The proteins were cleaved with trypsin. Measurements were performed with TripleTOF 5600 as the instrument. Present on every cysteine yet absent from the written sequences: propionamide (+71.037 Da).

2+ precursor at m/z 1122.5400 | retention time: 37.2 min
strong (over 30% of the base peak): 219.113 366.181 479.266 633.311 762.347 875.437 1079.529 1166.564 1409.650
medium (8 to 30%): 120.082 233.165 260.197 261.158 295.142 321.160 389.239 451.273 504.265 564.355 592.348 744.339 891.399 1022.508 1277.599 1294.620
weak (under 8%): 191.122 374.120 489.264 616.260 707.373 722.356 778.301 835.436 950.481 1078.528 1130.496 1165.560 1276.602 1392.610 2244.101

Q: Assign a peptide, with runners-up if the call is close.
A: AFFIIDQDQSGFIEEDELK
Confidence: 99%
Other possibilities: n/a

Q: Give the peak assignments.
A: Imm-F at 120.082; a2 at 191.122; b2 at 219.113; int. FI-CO at 233.165; y2 at 260.197; int. FI at 261.158; b3 at 366.181; int. EED at 374.120; y3 at 389.239; a4 at 451.273; b4 at 479.266; y4 at 504.265; a5 at 564.355; b5 at 592.348; y5 at 633.311; b6 at 707.373; y6-H2O at 744.339; y6 at 762.347; b7 at 835.436; y7 at 875.437; y8 at 1022.508; b9 at 1078.528; y9 at 1079.529; b10 at 1165.560; y10 at 1166.564; y11-H2O at 1276.602; y11-NH3 at 1277.599; y11 at 1294.620; y12-NH3 at 1392.610; y12 at 1409.650